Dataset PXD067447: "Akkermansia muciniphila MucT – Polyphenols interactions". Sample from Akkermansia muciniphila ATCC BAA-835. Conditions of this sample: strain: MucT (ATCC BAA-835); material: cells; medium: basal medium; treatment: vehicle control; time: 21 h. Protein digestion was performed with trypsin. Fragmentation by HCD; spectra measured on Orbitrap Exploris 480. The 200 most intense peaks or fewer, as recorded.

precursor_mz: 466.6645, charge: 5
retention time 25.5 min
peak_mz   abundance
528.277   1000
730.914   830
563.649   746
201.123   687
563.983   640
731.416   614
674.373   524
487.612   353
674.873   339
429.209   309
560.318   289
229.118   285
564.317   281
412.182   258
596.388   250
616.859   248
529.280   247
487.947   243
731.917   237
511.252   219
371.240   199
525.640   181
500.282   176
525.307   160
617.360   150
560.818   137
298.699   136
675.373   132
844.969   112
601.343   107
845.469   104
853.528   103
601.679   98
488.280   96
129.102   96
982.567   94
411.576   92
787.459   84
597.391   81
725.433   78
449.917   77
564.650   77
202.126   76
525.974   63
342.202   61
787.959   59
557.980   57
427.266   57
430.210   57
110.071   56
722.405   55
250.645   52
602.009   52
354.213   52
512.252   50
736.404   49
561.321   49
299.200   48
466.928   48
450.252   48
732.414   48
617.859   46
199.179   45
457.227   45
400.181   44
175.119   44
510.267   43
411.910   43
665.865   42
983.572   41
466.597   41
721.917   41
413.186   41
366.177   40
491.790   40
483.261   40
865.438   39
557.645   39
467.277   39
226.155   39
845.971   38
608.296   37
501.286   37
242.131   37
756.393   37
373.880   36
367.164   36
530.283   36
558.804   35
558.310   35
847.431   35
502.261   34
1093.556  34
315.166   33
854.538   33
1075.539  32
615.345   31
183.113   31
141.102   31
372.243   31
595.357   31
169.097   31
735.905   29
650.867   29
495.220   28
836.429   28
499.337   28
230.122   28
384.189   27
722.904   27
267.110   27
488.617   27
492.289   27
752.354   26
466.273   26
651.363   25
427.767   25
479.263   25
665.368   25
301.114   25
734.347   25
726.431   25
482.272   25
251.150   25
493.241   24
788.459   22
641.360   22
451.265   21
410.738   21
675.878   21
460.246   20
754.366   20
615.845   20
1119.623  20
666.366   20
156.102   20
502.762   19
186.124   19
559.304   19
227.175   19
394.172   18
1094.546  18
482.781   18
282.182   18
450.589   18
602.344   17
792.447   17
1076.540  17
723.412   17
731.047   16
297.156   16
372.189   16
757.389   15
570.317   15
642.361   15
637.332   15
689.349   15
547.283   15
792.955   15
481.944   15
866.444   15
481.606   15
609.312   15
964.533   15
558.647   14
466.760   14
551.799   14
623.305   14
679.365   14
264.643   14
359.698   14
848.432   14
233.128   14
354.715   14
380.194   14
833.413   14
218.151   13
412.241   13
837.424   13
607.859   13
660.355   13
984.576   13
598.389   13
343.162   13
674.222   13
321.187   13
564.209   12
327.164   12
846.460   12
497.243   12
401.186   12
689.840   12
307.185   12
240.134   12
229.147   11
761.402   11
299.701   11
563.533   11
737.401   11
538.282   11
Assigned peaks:
y1+	175.119
y3+	371.240
y4+	499.337
y5+	596.388
y5++	298.699
y6+	725.433
y7+	853.528
y7++	427.266
y9+	1119.623
y9++	560.318
y9+++	373.880
y10++	616.859
y10+++	411.576
y12++	730.914
y12+++	487.612
y13++	787.459
y13+++	525.307
y14++	844.969
y14+++	563.649
y15+++	601.343
b2+	186.124
b3+	315.166
b4+	429.209
b5+	528.277
b5++	264.643
b6+	641.360
b6++	321.187
b7+	756.393
b9+	982.567
b12++	674.373
b12+++	449.917
y3-NH3+	354.213
y9-NH3++	551.799
y10-H2O++	607.859
y12-H2O++	721.917
y12-NH3++	722.405
b2-NH3+	169.097
b3-H2O+	297.156
b4-NH3+	412.182
b5-H2O+	510.267
b5-NH3+	511.252
b9-H2O++	482.781
b12-H2O++	665.368
a5+	500.282
int. IL-CO	199.179
int. ID-CO	201.123
int. PK	226.155
int. IL	227.175
int. ID	229.118
int. LH	251.150
int. HE	267.110
int. GEN	301.114
int. IDI	342.202
int. ENV	343.162
int. DLH	366.177
int. LHE	380.194
int. GENV	400.181
int. DILD	457.227
int. LDLH	479.263
int. DLHE	495.220
immonium H	110.071
int. ID-CO isotope	202.126
int. ID isotope	230.122
y5++ isotope	299.200
y5++ 2nd isotope	299.701
y3+ isotope	372.243
int. GENV isotope	401.186
y10+++ isotope	411.910
y10+++ 2nd isotope	412.241
b4-NH3+ isotope	413.186
y7++ isotope	427.767
b4+ isotope	430.210
b12+++ isotope	450.252
b12+++ 2nd isotope	450.589
y12+++ isotope	487.947
y12+++ 2nd isotope	488.280
y12+++ 3rd isotope	488.617
a5+ isotope	501.286
b5-NH3+ isotope	512.252
y13+++ isotope	525.640
y13+++ 2nd isotope	525.974
b5+ isotope	529.280
b5+ 2nd isotope	530.283
y9++ isotope	560.818
y9++ 2nd isotope	561.321
y14+++ isotope	563.983
y14+++ 2nd isotope	564.317
y14+++ 3rd isotope	564.650
y5+ isotope	597.391
y5+ 2nd isotope	598.389
y15+++ isotope	601.679
y15+++ 2nd isotope	602.009
y15+++ 3rd isotope	602.344
y10++ isotope	617.360
y10++ 2nd isotope	617.859
b6+ isotope	642.361
b12++ isotope	674.873
b12++ 2nd isotope	675.373
b12++ 3rd isotope	675.878
y12-NH3++ isotope	722.904
y12-NH3++ 2nd isotope	723.412
y6+ isotope	726.431
y12++ isotope	731.416
y12++ 2nd isotope	731.917
y12++ 3rd isotope	732.414
y13++ isotope	787.959
y13++ 2nd isotope	788.459
y14++ isotope	845.469
y14++ 2nd isotope	845.971
y7+ isotope	854.538
b9+ isotope	983.572
b9+ 2nd isotope	984.576
Plausible peptides:
- KGENVIDILDLHEKEPKPVR - 0.99
PTMs: none; Formula: C103H173N29O32; Calculated mass: 2328.2801 Da; Mass error: +2.6 ppm; Matched intensity: 86%; Bond coverage: 17 of 19; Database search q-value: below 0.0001; Precursor neutral mass: 2328.286 Da; Residues whose order the peaks leave open: K1-G2, P18-V19